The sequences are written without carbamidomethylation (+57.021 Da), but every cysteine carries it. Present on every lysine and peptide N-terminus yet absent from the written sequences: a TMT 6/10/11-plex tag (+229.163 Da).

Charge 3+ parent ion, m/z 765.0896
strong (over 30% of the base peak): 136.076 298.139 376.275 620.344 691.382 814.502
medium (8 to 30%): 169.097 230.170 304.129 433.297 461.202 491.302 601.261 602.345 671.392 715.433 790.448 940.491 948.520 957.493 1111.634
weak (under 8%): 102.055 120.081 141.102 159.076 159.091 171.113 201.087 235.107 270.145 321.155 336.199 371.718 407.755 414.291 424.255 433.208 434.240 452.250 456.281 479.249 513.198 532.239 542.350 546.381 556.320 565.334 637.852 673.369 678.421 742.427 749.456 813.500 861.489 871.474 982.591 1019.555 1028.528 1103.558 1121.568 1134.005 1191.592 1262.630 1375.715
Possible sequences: {"WSVLVPAEYASAVAEDK": "confident, 99%"}
Modifications: only the fixed ones; Formula: C100[13C]8H167N21[15N]2O31; Theoretical neutral mass: 2292.2407 Da; Mass error: +2.7 ppm; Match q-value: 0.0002; Measured neutral mass: 2292.247 Da
Assigned peaks:
imm E	102.055
imm Y	136.076
int PA-CO	141.102
int AS	159.076
imm W	159.091
int PA	169.097
int AV	171.113
int AE	201.087
whole tag	230.170
int YA	235.107
int PAE	298.139
y1	376.275
int PAEY	461.202
y2	491.302
int PAEYA	532.239
b3	602.345
y3	620.344
y4-H2O	673.369
y4	691.382
b4	715.433
y5	790.448
b5	814.502
y6	861.489
y7	948.520
b7	982.591
y8	1019.555
b8	1111.634
Probably co-isolated: AIQEAESYPGPSLIIAYAPCINQGIR [z=4] - b2 414.291, b3 542.350, b4 671.392, b5 742.427, b6 871.474, y8 957.493, y9 1028.528, b8 1121.568, y10 1191.592, y11 1262.630, y12 1375.715

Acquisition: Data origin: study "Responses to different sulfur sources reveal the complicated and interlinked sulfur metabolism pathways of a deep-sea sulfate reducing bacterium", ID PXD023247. This one is from Oceanidesulfovibrio marinus. The sample: run type: fraction series; strain: CS1; material: cells. Digestion enzyme: trypsin. MS instrument: Q Exactive Plus | fragmentation: HCD.